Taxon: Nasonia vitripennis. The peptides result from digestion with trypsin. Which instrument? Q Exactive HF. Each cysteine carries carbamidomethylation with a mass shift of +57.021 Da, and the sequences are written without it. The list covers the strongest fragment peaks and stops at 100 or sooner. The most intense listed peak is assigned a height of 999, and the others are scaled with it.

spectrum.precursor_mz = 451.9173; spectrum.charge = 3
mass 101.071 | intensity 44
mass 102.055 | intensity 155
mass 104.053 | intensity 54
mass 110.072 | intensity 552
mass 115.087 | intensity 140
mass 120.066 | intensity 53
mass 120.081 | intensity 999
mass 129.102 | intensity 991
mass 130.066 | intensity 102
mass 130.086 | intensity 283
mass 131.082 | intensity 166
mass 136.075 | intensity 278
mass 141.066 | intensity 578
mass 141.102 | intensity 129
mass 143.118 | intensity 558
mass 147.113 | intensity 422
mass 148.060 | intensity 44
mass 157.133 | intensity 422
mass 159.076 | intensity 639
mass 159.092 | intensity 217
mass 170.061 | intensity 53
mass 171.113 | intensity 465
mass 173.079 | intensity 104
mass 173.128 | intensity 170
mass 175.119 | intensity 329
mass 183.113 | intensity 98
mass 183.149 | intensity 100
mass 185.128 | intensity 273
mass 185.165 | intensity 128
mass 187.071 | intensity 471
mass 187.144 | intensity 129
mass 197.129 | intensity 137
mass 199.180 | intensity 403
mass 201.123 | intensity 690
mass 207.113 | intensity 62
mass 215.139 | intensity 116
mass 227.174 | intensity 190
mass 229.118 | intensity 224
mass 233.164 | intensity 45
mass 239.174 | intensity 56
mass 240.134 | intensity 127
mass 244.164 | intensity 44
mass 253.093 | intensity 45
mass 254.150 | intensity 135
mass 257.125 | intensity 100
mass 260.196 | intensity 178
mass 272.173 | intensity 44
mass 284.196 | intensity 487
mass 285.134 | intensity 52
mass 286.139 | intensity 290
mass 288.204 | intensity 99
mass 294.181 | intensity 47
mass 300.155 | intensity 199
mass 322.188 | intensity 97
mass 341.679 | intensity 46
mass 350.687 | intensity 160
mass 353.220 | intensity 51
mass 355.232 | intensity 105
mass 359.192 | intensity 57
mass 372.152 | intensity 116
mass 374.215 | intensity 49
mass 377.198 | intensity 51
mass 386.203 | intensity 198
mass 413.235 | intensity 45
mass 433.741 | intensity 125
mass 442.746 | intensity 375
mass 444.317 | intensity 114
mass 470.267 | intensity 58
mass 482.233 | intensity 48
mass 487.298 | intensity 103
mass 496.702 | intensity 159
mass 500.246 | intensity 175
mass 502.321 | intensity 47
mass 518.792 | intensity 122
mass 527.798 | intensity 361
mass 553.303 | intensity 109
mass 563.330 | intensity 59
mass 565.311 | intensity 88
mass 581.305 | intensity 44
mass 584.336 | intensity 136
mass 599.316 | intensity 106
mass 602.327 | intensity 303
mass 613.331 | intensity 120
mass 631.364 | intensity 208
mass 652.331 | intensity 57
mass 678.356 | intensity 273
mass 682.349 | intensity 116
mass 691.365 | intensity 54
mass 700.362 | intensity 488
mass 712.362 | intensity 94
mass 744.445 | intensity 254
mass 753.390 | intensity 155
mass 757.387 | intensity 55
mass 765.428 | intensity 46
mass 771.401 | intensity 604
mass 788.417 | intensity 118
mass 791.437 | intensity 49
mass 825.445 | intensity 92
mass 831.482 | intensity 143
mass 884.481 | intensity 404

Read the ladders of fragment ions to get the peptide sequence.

Precursor m/z 451.9173, charge 3+, neutral mass 1352.730 Da.

For the y series, read from the C-terminus and start from water plus a proton (19.018):
y1 120.066: +101.048 = T
y2 257.125: +137.059 = H
y3 372.152: +115.027 = D
y4 500.246: +128.094 = K
y5 613.331: +113.085 = L/I
y6 700.362: +87.031 = S
y7 771.401: +71.039 = A
y8 884.481: +113.080 = L/I
Final y -> MH+: 469.26 = a gap that this step does not resolve

Take a proton (1.007) as the start and read the b series from the N-terminus:
b ion 187.071: +186.064 = a gap, perhaps W, or A + D, or E + G
b ion 300.155: +113.084 = L/I
b ion 470.267: +170.112 = a gap, perhaps A + V, or G + L/I

Partial sequence: <gap 186.064>L<gap 170.112>LASLKDHT. Read L as L or I.

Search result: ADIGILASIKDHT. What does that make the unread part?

AD accounts for the 186.064 gap (calc. 186.064).
GI accounts for the 170.112 gap (calc. 170.106).
Calculated mass 1352.730 Da; observed 1352.730 Da.

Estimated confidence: 99%
Interpreted peaks: 102.055 = y1-H2O, 110.072 = imm. H, 120.066 = y1, 159.076 = a2, 187.071 = b2, 257.125 = y2, 284.196 = int IGI, 286.139 = int DIG, 300.155 = b3, 341.679 = y6-H2O^2, 350.687 = y6^2, 355.232 = int GILA, 372.152 = y3, 377.198 = y7-H2O^2, 386.203 = y7^2, 433.741 = y8-H2O^2, 442.746 = y8^2, 470.267 = b5, 482.233 = y4-H2O, 500.246 = y4, 518.792 = y10-H2O^2, 527.798 = y10^2, 584.336 = y11^2, 613.331 = y5, 682.349 = y6-H2O, 700.362 = y6, 753.390 = y7-H2O, 771.401 = y7, 884.481 = y8